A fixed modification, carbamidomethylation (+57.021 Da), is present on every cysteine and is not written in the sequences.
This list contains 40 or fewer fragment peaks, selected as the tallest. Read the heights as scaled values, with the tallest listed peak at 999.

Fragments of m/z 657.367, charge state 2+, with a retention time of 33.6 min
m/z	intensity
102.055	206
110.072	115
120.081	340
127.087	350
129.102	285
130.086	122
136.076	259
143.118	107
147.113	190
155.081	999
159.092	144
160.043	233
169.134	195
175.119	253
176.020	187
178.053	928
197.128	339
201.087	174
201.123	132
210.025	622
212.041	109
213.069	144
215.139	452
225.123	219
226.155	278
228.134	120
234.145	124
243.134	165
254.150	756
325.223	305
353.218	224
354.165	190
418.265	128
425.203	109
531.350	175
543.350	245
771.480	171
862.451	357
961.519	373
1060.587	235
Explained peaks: 102.055 -> immonium E | 127.087 -> a(2) | 129.102 -> y(1)-H2O | 130.086 -> y(1)-NH3 | 147.113 -> y(1) | 155.081 -> b(2) | 226.155 -> a(3) | 254.150 -> b(3) | 325.223 -> a(4) | 353.218 -> b(4) | 418.265 -> y(4) | 531.350 -> y(5) | 862.451 -> y(8) | 961.519 -> y(9) | 1060.587 -> y(10)
Top candidate: GPVVVSEDLGTIK (0.99)
Formula: C58H100N14O20; Calculated mass: 1312.7238 Da; Bonds covered: 7 of 12; Stretches of unproven order: G1-P2, S6-D8, G10-I12

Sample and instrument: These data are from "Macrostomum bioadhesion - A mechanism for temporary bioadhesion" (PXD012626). Source species: Macrostomum lignano. Recorded for this sample: strain: DV1; material: adhesive footprints. Proteins were proteolysed with trypsin. Tandem mass spectra were obtained on Q Exactive by means of HCD fragmentation.